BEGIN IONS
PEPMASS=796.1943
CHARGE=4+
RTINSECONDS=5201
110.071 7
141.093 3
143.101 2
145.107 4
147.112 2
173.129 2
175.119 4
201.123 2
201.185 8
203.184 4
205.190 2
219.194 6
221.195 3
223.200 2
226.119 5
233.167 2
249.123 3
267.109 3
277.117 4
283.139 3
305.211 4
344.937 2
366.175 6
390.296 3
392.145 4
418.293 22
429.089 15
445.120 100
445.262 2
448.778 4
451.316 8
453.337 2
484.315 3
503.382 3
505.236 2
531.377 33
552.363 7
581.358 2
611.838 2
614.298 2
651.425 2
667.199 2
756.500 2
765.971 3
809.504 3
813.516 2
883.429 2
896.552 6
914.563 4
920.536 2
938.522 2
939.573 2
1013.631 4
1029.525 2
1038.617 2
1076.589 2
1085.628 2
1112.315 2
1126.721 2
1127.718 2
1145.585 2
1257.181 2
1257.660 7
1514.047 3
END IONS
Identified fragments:
- imm(H), 110.07
- int. PQG, 283.14
- tag ion, 305.21
- a1, 390.30
- int. FED, 392.15
- b1, 418.29
- y1, 451.32
- a2, 503.38
- int. IFED, 505.24
- b2, 531.38
- y2, 552.36
- y8++, 611.84
- y3, 651.43
- b4, 756.50
- y5, 809.50
- b5, 813.52
- b6-H2O, 896.55
- b6, 914.56
- y6-H2O, 920.54
- y6, 938.52
- b7, 1013.63
- y16-NH3++, 1076.59
- y7, 1085.63
- b8, 1126.72
- b20-H2O++, 1257.18
- b20-NH3++, 1257.66
Best match: (+304.21)-LLPQGTVIFEDISIEHFEGTVTK(+304.21)
Certainty: very strong
PTMs: an iTRAQ 8-plex tag on the N-terminus and an iTRAQ 8-plex tag on K23
Calculated mass: 3180.7532 Da
Intensity explained: 39%
Cleavages seen: 14 of 22
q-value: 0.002
Measured neutral mass: 3180.748 Da
Residues whose order the peaks leave open: P3-Q4, F9-E15, G19-T20

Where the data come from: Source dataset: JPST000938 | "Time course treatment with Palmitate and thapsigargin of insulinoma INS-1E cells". Source species: Rattus rattus. Conditions of this sample: material: INS-1E insulinoma cells; strain: INS-1E. Protease used: trypsin. Recorded with HCD fragmentation (instrument: LTQ Orbitrap Velos).